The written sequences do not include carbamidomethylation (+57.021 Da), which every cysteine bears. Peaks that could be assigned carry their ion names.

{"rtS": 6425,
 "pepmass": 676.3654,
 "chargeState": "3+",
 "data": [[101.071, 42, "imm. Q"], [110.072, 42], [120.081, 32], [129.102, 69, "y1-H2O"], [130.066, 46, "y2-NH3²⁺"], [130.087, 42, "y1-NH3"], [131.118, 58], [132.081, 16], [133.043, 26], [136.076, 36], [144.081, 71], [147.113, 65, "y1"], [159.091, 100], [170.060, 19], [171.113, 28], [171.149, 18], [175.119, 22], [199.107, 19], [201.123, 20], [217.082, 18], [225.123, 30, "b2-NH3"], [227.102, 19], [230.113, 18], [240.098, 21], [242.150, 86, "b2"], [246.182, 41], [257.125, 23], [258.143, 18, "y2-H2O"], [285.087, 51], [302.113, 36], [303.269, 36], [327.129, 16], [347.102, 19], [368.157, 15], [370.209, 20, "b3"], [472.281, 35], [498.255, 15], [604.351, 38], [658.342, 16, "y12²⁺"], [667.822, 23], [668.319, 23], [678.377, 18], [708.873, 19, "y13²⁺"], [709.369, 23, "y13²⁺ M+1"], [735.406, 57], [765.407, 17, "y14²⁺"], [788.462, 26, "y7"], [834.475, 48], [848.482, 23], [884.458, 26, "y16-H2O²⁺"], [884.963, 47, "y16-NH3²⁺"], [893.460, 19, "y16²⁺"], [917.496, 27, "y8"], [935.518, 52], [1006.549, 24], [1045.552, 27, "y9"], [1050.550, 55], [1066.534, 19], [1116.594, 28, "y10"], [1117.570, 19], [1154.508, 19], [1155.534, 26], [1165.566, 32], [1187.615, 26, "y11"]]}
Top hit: LQQQLTQAAQELAAEKEK (confidence 0.99)
Theoretical neutral mass: 2026.0695 Da
Error: +2.4 ppm
Matched intensity: 35%
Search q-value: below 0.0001
Neutral mass: 2026.074 Da
Stretches of unproven order: L1-Q2, L12-E17

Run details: The sample under study is from Homo sapiens. Sample details: material: brain tissue; clinical group: control. Digested with trypsin. Instrument: Q Exactive HF, HCD.